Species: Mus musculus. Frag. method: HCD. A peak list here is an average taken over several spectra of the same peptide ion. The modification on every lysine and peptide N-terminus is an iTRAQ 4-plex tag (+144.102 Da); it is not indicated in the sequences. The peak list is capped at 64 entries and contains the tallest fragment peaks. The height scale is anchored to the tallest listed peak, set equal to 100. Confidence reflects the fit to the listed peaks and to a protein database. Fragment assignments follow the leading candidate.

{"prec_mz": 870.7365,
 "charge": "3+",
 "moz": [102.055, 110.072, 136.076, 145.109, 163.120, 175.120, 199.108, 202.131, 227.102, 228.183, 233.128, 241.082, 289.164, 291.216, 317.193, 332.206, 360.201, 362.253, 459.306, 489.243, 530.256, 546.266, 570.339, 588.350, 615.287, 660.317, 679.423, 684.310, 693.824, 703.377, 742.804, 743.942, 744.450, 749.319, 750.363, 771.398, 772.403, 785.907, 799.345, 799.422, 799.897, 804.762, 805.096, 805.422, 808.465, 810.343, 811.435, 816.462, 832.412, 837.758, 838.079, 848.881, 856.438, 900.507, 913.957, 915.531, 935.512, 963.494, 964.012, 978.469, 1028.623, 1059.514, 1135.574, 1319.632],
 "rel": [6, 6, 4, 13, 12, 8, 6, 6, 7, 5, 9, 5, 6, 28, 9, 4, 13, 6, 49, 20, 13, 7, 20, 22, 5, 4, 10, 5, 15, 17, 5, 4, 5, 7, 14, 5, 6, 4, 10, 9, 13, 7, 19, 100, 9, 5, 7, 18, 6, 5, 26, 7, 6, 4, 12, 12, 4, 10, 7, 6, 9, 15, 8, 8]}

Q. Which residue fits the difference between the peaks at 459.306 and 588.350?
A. The gap is 129.044, which matches glutamate (E), residue mass 129.043.

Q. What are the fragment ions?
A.
y1 +K	291.216
y2 +A	362.253
y3 +P	459.306
y4 +E	588.350
y5 +D	703.377
y6 +I	816.462
y7 +V	915.531
y8 +L	1028.623
y10++ +GK	679.423
y11++ +E	743.942
y12++ +E	808.465
b1 +G	202.131
b2 +S	289.164
b3 +A	360.201
b4 +E	489.243
b5 +G	546.266
y4-H2O	570.339
b6-H3PO4	615.287
a3	332.206
precursor-H3PO4+++	838.079
internal EP-CO	199.108
internal EP	227.102
immonium E	102.055
cleaved tag	145.109
y11++ iso1	744.450

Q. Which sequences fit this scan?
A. {"GSAEGS[+79.9663]S[+79.9663]DEEGKLVIDEPAK": "99%"}

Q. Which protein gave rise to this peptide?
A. Hepatoma-derived growth factor (Hdgf, P51859), residues 127 to 146.